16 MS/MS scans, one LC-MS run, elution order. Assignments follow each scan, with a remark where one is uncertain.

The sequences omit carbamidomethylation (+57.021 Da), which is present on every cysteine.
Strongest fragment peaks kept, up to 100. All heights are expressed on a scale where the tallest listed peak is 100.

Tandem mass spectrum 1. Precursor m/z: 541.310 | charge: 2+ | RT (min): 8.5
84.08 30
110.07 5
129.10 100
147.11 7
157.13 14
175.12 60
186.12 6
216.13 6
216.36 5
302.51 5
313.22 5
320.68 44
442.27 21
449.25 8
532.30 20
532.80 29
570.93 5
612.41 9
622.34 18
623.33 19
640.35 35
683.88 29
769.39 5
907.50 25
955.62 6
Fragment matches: none
Candidates, best first: no peptide assigned

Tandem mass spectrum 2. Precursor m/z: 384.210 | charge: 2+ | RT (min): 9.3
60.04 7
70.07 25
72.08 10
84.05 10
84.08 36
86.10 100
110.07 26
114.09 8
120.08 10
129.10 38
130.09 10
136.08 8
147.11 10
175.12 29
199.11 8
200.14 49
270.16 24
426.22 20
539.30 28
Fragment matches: none
Candidates, best first: unidentified

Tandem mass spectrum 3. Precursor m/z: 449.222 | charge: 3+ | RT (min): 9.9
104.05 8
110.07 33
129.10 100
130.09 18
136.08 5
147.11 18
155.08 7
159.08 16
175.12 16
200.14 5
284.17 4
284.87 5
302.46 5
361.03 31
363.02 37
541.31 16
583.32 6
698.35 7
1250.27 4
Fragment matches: none
Candidates, best first: unidentified

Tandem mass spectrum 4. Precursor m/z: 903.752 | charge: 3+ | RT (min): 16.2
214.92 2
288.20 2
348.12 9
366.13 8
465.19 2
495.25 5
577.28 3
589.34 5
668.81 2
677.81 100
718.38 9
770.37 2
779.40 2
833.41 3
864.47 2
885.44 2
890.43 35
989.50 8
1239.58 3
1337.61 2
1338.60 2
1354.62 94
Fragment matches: none
Candidates, best first: no peptide assigned

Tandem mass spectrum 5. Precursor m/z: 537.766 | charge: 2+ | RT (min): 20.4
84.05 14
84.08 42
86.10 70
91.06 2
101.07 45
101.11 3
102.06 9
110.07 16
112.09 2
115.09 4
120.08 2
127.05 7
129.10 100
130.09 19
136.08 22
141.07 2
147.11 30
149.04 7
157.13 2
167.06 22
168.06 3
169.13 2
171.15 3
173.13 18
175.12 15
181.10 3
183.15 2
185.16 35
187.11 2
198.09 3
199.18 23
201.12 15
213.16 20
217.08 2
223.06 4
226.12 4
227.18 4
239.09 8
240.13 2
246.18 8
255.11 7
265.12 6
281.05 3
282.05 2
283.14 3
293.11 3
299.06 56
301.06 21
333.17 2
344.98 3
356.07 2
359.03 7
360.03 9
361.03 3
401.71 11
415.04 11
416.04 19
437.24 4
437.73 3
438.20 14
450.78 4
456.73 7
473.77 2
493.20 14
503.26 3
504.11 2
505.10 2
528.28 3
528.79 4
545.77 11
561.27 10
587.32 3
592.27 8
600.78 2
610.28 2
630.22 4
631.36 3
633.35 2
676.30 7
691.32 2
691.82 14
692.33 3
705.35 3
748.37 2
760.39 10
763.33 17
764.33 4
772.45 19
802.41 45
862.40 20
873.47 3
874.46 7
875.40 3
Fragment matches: 84.05 = imm(E-H2O); 84.08 = imm(K-NH3); 86.10 = imm(L/I); 101.07 = imm(Q); 101.11 = imm(K); 102.06 = imm(E); 127.05 = b2-H2O; 129.10 = y1-H2O; 130.09 = y1-NH3; 147.11 = y1; 255.11 = b3-H2O; 333.17 = y3; 401.71 = y7++; 456.73 = y8-H2O++; 493.20 = y4; 592.27 = y5; 705.35 = y6; 802.41 = y7
Candidates, best first:
  GSQPLVCGEK | strong, 95%
Chemical formula: C44H75N13O16S | Order not shown by the fragments: G1-Q3, G8-E9
Further peaks fit a co-eluting peptide: LVVSDTGNNR (2+), giving 175.12 = y1; 213.16 = b2; 561.27 = y5; 676.30 = y6; 763.33 = y7; 862.40 = y8

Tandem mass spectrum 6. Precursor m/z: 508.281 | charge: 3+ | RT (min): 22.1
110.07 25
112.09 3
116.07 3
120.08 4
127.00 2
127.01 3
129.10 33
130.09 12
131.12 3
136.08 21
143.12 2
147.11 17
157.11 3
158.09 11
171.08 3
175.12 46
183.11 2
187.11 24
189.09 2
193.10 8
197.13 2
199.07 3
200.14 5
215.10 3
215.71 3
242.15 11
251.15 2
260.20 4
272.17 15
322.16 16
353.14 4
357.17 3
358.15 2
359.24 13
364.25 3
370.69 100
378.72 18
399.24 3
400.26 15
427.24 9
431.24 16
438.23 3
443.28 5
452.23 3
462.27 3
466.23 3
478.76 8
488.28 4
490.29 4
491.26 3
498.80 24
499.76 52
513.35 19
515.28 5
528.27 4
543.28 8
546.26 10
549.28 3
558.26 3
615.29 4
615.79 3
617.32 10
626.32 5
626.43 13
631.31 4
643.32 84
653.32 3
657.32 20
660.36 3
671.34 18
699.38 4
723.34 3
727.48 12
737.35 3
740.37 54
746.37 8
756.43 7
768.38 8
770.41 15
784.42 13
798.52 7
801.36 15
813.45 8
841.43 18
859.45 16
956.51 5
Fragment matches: none
Candidates, best first: not identified

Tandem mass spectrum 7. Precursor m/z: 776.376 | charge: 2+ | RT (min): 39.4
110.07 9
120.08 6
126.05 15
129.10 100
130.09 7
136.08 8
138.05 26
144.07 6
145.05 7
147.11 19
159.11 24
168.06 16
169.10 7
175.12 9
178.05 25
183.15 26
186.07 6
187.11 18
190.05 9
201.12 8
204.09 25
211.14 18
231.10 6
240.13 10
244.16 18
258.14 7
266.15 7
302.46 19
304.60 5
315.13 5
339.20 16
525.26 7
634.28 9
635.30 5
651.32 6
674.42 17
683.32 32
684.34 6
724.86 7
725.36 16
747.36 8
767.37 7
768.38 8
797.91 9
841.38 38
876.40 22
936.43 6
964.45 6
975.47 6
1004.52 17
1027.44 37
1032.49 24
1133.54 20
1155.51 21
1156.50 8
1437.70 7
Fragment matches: none
Candidates, best first: no peptide assigned

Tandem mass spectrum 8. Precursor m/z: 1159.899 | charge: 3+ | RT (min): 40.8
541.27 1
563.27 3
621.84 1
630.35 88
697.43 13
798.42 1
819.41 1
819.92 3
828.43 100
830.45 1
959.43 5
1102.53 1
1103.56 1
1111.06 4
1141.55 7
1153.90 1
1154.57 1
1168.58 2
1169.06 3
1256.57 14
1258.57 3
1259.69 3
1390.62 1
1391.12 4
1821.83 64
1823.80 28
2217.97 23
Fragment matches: none
Candidates, best first: no peptide assigned

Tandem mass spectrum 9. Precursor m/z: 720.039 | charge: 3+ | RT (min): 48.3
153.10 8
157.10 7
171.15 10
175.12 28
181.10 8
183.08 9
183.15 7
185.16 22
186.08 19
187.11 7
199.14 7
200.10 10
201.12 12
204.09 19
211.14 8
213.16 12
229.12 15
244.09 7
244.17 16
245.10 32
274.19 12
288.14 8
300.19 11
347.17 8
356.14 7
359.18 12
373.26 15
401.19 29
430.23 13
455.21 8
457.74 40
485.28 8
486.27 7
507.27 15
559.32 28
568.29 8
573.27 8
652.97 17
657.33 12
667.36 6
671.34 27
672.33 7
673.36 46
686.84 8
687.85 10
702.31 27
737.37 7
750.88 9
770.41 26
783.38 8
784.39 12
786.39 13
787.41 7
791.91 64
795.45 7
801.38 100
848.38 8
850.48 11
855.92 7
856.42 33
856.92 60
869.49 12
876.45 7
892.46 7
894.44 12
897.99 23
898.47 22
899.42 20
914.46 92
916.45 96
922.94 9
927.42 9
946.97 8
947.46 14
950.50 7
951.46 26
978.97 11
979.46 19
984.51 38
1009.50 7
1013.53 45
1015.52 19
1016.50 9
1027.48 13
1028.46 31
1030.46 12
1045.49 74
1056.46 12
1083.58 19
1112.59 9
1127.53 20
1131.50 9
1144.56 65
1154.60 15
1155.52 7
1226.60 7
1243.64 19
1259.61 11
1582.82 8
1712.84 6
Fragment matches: none
Candidates, best first: unassigned

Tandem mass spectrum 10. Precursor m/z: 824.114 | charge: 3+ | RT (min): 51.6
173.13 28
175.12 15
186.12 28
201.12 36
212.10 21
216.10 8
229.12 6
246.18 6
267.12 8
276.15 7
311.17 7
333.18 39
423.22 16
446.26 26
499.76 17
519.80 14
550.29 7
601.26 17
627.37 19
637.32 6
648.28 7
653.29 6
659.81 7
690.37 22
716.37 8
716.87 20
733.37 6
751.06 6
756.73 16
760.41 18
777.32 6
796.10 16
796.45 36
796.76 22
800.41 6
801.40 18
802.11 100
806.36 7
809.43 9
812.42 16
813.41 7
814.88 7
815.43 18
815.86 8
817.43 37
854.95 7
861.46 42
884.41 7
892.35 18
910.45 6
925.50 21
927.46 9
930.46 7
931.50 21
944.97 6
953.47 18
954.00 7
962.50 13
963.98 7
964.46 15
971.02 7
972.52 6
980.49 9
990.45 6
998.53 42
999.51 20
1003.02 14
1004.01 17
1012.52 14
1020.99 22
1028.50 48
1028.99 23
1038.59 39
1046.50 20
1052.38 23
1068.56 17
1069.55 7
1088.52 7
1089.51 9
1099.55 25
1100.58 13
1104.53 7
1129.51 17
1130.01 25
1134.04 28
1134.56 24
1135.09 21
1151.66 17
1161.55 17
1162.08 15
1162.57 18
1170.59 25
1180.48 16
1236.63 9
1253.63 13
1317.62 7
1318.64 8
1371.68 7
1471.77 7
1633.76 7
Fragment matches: none
Candidates, best first: no confident match
A peptide near this m/z would explain some peaks: VTPQRTEIILM[Oxidation]ATHTQSVLGEK (3+), giving 201.12 = b2; 276.15 = y2; 333.18 = y3; 446.26 = y4; 812.42 = b7; 861.46 = y8; 998.53 = y9; 1038.59 = b9

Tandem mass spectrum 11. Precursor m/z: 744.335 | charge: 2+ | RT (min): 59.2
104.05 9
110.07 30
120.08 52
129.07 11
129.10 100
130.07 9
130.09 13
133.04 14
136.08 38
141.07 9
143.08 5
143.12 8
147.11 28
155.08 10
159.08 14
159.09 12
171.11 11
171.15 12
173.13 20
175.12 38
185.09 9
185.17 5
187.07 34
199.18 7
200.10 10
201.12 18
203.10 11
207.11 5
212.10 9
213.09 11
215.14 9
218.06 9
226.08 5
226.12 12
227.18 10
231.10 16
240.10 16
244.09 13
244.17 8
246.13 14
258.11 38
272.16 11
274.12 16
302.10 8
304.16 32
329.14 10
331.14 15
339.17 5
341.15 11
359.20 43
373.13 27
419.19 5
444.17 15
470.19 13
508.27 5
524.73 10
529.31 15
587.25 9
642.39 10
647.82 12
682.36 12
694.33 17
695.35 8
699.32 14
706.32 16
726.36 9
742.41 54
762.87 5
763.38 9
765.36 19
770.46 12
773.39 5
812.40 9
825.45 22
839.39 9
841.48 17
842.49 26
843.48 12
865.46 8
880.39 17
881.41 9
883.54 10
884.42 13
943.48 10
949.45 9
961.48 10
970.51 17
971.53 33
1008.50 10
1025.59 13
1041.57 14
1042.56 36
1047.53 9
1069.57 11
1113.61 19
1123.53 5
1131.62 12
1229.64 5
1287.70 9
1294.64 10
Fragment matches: none
Candidates, best first: not identified
A peptide near this m/z would explain some peaks: ADADAAEVPLIDER (2+), giving 175.12 = y1; 187.07 = b2; 258.11 = b3; 304.16 = y2; 373.13 = b4; 419.19 = y3; 444.17 = b5; 742.41 = y6; 841.48 = y7

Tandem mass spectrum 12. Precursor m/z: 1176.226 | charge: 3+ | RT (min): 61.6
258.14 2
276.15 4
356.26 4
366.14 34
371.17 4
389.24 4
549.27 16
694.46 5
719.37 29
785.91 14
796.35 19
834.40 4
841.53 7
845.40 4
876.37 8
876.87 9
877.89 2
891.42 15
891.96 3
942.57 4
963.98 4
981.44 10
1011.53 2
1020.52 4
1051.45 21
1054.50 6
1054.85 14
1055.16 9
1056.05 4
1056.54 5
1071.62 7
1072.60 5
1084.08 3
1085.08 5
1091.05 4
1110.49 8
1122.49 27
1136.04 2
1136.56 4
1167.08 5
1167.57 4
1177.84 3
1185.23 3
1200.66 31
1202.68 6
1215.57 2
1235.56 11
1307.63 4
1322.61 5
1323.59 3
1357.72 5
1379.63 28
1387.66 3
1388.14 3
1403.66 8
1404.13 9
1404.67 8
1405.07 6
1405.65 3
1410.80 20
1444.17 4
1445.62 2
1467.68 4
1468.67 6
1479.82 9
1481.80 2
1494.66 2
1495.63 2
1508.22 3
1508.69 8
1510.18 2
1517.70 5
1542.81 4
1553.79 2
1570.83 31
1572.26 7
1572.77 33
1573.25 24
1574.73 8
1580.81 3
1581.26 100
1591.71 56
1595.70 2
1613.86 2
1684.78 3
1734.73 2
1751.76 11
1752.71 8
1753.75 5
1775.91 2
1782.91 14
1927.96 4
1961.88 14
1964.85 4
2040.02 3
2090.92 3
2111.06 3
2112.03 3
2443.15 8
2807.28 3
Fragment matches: none
Candidates, best first: no peptide assigned

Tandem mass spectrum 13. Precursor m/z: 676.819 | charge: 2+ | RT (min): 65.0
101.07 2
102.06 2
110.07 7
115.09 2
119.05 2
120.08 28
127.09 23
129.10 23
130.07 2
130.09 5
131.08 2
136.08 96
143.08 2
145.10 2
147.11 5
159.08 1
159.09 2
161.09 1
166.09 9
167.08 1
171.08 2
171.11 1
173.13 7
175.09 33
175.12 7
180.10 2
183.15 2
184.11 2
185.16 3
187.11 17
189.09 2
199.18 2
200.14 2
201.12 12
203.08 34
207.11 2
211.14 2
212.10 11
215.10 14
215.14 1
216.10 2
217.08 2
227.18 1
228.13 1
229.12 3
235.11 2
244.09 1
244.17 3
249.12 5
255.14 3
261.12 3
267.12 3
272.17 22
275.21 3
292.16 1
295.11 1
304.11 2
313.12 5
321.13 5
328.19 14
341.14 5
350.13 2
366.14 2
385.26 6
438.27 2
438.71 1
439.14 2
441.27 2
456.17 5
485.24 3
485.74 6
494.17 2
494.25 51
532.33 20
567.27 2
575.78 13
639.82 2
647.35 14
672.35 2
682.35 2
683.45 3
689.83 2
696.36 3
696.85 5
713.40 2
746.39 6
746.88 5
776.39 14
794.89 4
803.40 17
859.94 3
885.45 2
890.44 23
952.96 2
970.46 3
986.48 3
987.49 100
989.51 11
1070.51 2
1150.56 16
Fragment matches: none
Candidates, best first: no reliable match

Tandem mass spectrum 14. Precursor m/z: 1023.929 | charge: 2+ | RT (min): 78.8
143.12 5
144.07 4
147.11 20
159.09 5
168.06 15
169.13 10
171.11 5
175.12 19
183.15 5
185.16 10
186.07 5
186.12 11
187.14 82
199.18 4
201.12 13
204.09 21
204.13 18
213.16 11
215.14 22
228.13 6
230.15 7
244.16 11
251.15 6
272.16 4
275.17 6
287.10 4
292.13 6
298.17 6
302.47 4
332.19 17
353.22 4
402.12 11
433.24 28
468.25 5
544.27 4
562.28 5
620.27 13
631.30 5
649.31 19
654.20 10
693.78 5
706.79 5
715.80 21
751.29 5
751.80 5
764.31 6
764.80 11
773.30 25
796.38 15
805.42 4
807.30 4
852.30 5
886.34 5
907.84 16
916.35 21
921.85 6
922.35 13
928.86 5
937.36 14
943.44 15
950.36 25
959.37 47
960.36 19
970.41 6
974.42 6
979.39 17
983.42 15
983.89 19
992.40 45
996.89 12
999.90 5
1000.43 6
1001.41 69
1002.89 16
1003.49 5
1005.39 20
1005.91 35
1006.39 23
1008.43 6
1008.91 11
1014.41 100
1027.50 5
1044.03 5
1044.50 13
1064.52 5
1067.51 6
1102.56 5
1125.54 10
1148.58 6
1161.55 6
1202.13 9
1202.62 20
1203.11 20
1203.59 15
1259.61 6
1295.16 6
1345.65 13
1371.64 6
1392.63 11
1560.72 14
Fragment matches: none
Candidates, best first: unidentified

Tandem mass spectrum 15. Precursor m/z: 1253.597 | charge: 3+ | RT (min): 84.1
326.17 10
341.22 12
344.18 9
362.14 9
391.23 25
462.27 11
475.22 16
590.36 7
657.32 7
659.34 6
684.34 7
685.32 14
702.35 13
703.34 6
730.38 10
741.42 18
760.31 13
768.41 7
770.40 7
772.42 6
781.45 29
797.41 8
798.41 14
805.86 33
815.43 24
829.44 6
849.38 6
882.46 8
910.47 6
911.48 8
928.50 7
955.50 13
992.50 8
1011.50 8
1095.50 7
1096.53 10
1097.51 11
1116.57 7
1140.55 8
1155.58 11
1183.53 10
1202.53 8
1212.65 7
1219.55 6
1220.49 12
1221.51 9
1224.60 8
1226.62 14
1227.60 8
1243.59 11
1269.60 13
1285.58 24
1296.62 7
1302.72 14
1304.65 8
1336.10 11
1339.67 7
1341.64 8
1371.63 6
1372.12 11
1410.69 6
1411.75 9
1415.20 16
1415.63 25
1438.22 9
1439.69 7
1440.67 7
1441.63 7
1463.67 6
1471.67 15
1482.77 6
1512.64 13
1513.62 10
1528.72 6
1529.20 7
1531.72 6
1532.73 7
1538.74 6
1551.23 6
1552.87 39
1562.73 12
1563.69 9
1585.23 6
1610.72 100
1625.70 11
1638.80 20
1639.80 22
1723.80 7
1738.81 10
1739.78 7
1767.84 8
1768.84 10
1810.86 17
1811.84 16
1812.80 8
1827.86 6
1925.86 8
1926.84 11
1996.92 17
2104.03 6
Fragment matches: none
Candidates, best first: unidentified

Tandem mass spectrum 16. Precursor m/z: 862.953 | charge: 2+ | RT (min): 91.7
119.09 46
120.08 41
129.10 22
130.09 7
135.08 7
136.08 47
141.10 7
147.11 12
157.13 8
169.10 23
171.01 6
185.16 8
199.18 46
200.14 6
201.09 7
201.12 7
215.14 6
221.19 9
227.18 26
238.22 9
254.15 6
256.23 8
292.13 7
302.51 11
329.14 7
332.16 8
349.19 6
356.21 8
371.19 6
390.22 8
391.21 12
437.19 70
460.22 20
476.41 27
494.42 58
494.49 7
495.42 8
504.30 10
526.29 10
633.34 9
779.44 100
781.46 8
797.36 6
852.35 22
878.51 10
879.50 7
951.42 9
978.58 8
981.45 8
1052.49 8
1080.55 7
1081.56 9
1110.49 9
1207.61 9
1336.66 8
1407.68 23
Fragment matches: none
Candidates, best first: none found

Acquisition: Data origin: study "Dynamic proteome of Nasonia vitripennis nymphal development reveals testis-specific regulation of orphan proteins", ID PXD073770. Biological source: Nasonia vitripennis. Digest: trypsin. These spectra were measured on Q Exactive HF.